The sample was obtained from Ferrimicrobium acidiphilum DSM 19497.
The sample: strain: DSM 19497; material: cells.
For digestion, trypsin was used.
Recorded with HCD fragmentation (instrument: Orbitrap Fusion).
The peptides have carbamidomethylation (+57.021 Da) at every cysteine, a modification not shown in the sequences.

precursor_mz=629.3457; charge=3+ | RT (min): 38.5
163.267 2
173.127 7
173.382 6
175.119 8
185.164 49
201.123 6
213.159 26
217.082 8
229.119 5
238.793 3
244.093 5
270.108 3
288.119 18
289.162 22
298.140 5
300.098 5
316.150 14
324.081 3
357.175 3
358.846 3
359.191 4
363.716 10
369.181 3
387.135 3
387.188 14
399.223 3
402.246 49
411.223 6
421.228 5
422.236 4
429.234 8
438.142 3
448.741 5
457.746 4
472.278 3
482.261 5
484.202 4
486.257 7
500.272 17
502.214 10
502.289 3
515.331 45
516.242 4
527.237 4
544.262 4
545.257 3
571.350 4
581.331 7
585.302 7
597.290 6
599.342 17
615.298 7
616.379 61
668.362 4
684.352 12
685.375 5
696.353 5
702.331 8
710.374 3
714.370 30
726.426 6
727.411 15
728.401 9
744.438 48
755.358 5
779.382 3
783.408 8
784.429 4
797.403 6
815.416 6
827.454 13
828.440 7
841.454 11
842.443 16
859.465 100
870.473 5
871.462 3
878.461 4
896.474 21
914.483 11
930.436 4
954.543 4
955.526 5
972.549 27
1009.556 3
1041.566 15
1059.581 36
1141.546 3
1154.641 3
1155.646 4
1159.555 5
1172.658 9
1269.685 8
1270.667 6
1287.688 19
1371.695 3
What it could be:
* IVSEAVDLSLDQTLLNR, confident, 99%
Modified residues: none
Formula: C81H140N22O29
Calculated monoisotopic mass: 1885.0157 Da
Protein: Vegetative protein 296 (sufC2, A0A0D8FY49)
Residues: 119-135
Precursor neutral mass: 1885.015 Da
Residues whose order the peaks leave open: I1-V2, S3-E4
Assigned peaks: 173.127 = int(LS-CO); 175.119 = y1; 185.164 = a2; 201.123 = int(LS); 213.159 = b2; 217.082 = int(SE); 229.119 = int(DL); 244.093 = int(DQ); 270.108 = int(SEA-H2O); 288.119 = int(SEA); 289.162 = y2; 298.140 = int(VSE-H2O); 316.150 = int(VSE); 357.175 = int(LDQ); 363.716 = y6-H2O++; 387.188 = int(VSEA); 399.223 = int(AVDL); 402.246 = y3; 411.223 = b4-H2O; 421.228 = y7-H2O++; 429.234 = b4; 472.278 = a5; 482.261 = b5-H2O; 500.272 = b5; 515.331 = y4; 571.350 = a6; 581.331 = b6-H2O; 599.342 = b6; 616.379 = y5; 685.375 = y12-NH3++; 696.353 = b7-H2O; 714.370 = b7; 726.426 = y6-H2O; 727.411 = y6-NH3; 744.438 = y6; 827.454 = b8; 828.440 = y15-H2O++; 841.454 = y7-H2O; 842.443 = y7-NH3; 859.465 = y7; 878.461 = y16-NH3++; 896.474 = b9-H2O; 914.483 = b9; 954.543 = y8-H2O; 955.526 = y8-NH3; 972.549 = y8; 1009.556 = b10-H2O; 1041.566 = y9-H2O; 1059.581 = y9; 1154.641 = y10-H2O; 1155.646 = y10-NH3; 1172.658 = y10; 1269.685 = y11-H2O; 1270.667 = b12; 1287.688 = y11; 1371.695 = b13